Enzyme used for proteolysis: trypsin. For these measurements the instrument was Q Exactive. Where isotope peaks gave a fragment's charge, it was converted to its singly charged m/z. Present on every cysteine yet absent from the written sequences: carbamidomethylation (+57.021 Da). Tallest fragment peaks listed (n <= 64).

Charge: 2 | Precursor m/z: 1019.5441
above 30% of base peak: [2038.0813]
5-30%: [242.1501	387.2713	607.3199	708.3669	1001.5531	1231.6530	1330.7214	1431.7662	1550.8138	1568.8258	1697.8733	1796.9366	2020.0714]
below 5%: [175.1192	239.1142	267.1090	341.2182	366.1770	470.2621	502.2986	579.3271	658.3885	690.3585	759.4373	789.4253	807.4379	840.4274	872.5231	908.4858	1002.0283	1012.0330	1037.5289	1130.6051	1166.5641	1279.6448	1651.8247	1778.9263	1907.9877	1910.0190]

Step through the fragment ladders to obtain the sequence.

Precursor neutral mass is 2037.074 Da (m/z 1019.5441, charge state 2+).

y ions in order from the C-terminus, measured from water plus a proton (19.018):
y1 175.1192: +156.1014 = R
y3 387.2713: +212.1521 = maybe L/I + V; order not shown
y4 502.2986: +115.0273 = D
y? 658.3885: +156.0899 = maybe R, or G + V; order not shown
y? 759.4373: +101.0488 = T
y? 872.5231: +113.0858 = L/I
y? 1001.5531: +129.0300 = E
y? 1130.6051: +129.0520 = E
y? 1231.6530: +101.0479 = T
y? 1330.7214: +99.0684 = V
y? 1431.7662: +101.0448 = T
y? 1568.8258: +137.0596 = H
y? 1697.8733: +129.0475 = E
y? 1796.9366: +99.0633 = V
How far from the last y ion to MH+? 241.14 = maybe L/I + Q; order not shown

The b series goes from the N-terminus, and its starting value is a proton (1.007):
b2 242.1501: +241.1428 = maybe L/I + Q; order not shown
b3 341.2182: +99.0681 = V
b4 470.2621: +129.0439 = E
b5 607.3199: +137.0578 = H
b6 708.3669: +101.0470 = T
b7 807.4379: +99.0710 = V
b8 908.4858: +101.0479 = T
b9 1037.5289: +129.0431 = E
b10 1166.5641: +129.0352 = E
b11 1279.6448: +113.0807 = L/I
b? 1651.8247: +372.1799 = a gap that this step does not resolve
Last b ion to whole peptide (MH+, less water): 368.25 = a gap that this step does not resolve

Result: [241.1428 Da]VEHTVTEELT[156.0899 Da]D[212.1521 Da]R, incomplete where a mass is shown. Mass does not tell L from I, so L stands for either.

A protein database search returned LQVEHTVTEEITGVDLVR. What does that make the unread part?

Gap 241.1428 -> LQ (241.143)
Gap 156.0899 -> GV (156.090)
Gap 212.1521 -> LV (212.152)
The whole peptide comes to 2037.074 Da, against 2037.074 measured.

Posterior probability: 0.99
Labelled peaks: 2038.0813 (p), 1231.6530 (y11), 1568.8258 (y14), 1431.7662 (y13), 1330.7214 (y12), 242.1501 (b2), 708.3669 (b6), 1796.9366 (y16), 1697.8733 (y15), 1001.5531 (y9), 387.2713 (y3), 1550.8138 (y14-H2O), 607.3199 (b5), 759.4373 (y7), 1130.6051 (y10), 807.4379 (b7), 658.3885 (y6), 789.4253 (b7-H2O), 872.5231 (y8), 175.1192 (y1), 579.3271 (a5), 1778.9263 (y16-H2O), 502.2986 (y4), 1279.6448 (b11), 1166.5641 (b10), 690.3585 (b6-H2O), 1907.9877 (y17-NH3), 341.2182 (b3), 1037.5289 (b9), 1651.8247 (b15), 908.4858 (b8), 267.1090 (internal-EH), 840.4274 (y15-H2O++), 470.2621 (b4), 239.1142 (internal-HT), 366.1770 (internal-VEH)